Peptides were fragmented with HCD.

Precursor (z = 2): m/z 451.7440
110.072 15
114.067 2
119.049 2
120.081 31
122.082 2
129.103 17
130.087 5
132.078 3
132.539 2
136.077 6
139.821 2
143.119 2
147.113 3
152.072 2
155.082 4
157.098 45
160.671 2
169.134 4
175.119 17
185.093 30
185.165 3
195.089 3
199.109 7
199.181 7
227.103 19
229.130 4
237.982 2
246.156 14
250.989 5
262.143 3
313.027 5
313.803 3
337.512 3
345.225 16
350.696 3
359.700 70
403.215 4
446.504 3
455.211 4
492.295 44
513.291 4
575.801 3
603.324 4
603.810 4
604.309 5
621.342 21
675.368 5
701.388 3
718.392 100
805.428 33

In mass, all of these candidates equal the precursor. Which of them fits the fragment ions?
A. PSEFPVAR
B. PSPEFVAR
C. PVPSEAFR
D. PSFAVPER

Option B, PSPEFVAR.

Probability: 99%
Fragment assignments: imm. F 120.08, a2 157.10, y1 175.12, b2 185.09, internal PE-CO 199.11, internal PE 227.10, y2-NH3 229.13, y2 246.16, y3 345.23, y6-H2O++ 350.70, y6++ 359.70, y7++ 403.22, y4 492.30, y5-H2O 603.32, y5-NH3 604.31, y5 621.34, y6 718.39, y7 805.43